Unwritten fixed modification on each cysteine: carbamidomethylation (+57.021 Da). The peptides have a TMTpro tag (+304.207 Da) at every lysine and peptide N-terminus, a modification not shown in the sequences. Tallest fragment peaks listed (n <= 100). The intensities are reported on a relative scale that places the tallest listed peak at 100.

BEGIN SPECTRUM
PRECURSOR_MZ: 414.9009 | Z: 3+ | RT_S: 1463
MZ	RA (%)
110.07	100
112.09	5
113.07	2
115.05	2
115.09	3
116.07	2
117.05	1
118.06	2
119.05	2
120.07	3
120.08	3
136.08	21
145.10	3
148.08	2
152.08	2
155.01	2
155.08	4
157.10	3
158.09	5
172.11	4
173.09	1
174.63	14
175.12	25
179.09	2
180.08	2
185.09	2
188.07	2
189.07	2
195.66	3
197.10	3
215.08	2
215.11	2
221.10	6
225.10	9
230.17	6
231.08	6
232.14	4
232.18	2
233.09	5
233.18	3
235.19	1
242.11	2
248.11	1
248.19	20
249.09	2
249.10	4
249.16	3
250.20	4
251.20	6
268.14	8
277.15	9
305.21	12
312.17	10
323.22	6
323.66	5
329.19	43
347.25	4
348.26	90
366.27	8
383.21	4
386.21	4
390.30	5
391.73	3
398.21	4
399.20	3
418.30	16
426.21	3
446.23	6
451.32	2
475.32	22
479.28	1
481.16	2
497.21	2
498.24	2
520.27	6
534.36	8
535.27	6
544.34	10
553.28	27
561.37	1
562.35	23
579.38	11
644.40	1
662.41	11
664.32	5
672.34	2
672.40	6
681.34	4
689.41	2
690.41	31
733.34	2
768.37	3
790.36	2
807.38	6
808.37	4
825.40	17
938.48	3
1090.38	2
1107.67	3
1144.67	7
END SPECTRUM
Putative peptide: LGSQHSPGR
Assignment confidence: 99%
Modifications: only the fixed ones
Elemental formula: C46[13C]7H88N16[15N]2O16
Calculated monoisotopic mass: 1241.6801 Da
Error: +0.6 ppm
Share of listed intensity explained: 58%
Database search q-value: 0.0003
Residues the ladder does not order: H5-S6
Peak assignments:
175.12  y1 +R
232.14  y2 +G
329.19  y3 +P
553.28  y5 +HS
277.15  y5++
681.34  y6 +Q
768.37  y7 +S
825.40  y8 +G
418.30  b1 +L
475.32  b2 +G
562.35  b3 +S
690.41  b4 +Q
158.09  y1-NH3
215.11  y2-NH3
312.17  y3-NH3
398.21  y4-H2O
399.20  y4-NH3
535.27  y5-H2O
268.14  y5-H2O++
664.32  y6-NH3
807.38  y8-H2O
808.37  y8-NH3
544.34  b3-H2O
672.40  b4-H2O
390.30  a1
534.36  a3
662.41  a4
155.08  int(PG)
157.10  int(SP-CO)
185.09  int(SP)
197.10  int(HS-CO)
225.10  int(HS)
242.11  int(SPG)
110.07  imm(H)
112.09  imm(R-NH3)
305.21  cleaved tag

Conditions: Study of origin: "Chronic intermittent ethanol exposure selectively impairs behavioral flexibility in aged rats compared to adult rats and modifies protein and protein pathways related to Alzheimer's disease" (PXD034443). Species of origin: Rattus norvegicus. Recorded for this sample: material: hippocampus; time: aged (70 weeks old at start); extract: phosphopeptide enrichment; tmt mix: ethanol gavage and water gavage rats; fraction: 5. Digestion protease: trypsin. The mass spectrometer used for acquisition was Q Exactive HF.